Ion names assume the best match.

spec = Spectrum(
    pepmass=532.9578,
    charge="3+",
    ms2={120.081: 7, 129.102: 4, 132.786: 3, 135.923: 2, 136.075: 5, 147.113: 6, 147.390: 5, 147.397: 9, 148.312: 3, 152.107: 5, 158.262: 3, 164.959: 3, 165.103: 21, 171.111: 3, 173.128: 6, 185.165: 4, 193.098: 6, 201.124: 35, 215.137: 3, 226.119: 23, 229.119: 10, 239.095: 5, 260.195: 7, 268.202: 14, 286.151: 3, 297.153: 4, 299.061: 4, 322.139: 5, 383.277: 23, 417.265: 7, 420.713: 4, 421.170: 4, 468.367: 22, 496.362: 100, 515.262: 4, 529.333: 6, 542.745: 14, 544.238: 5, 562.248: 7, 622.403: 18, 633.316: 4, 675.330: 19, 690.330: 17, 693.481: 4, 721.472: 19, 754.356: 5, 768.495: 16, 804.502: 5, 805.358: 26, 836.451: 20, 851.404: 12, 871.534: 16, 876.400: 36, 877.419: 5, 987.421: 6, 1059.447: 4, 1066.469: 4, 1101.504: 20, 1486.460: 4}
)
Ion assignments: y1-H2O = 129.102; y1 = 147.113; int(PQ) = 226.119; y2 = 260.195; b3 = 383.277; a4 = 468.367; b4 = 496.362; y10-NH3^2 = 542.745; y5 = 633.316; y6 = 690.330; a6 = 693.481; b6 = 721.472; y7 = 805.358; y8 = 876.400; y9-NH3 = 987.421; y10 = 1101.504
Likeliest peptide: RLLIPQADGEDELK (secure, 99%)
Modified residues: none | Formula: C69H117N19O24 | Error: -0.2 ppm | Cleavages seen: 8 of 13 | Source protein: Protein held out wings isoform X1 (LOC113496871, A0A7E5VUM9) | Location: 170-183 | Organism: Trichoplusia ni | Neutral mass: 1595.852 Da

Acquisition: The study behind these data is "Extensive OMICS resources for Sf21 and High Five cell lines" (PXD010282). The study covers Spodoptera frugiperda and Trichoplusia ni. The sample: strain: High Five; material: cells; extract: tryptic peptides, high pH reversed-phase prefractionated; method: MaxQuant Andromeda peak list, HCD FTMS. Proteins were subjected to digestion with trypsin. Peaks come from MaxQuant's processed lists, in which most multiply charged fragments are given as 1+.